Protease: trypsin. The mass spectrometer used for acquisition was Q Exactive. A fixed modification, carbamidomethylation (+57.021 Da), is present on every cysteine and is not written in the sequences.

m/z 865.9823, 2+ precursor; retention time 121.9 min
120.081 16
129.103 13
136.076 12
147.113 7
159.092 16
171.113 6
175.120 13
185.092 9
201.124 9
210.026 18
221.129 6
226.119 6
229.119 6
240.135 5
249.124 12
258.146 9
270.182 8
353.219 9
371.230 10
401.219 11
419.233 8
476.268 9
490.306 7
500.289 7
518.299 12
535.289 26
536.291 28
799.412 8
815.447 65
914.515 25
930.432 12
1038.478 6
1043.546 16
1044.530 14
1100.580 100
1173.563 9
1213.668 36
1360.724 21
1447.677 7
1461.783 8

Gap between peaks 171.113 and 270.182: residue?
Measured gap 99.069 versus residue mass 99.068: a match to valine (V).

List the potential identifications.
LGVTFLGEVPLEMGIR, 99%

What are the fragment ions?
1100.580 -> y10+ | 815.447 -> y7+ | 1213.668 -> y11+ | 914.515 -> y8+ | 1360.724 -> y12+ | 120.081 -> F immonium | 175.120 -> y1+ | 249.124 -> int. TF | 518.299 -> b5+ | 371.230 -> b4+ | 258.146 -> int. GVT | 353.219 -> b4-H2O+ | 201.124 -> int. VT | 476.268 -> y4+ | 270.182 -> b3+ | 1461.783 -> y13+ | 419.233 -> int. TFLG | 490.306 -> a5+ | 500.289 -> b5-H2O+ | 229.119 -> int. EV | 221.129 -> int. TF-CO | 171.113 -> b2+ | 240.135 -> int. GVT-H2O

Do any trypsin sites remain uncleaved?
None were missed.

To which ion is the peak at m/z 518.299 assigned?
At m/z 518.299 the ion is b5+, which denotes the first 5 residues (LGVTF), charge 1+.

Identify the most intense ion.
The ion y10+ gives the peak at m/z 1100.580; it corresponds to the last 10 residues (GEVPLEMGIR), charge 1+.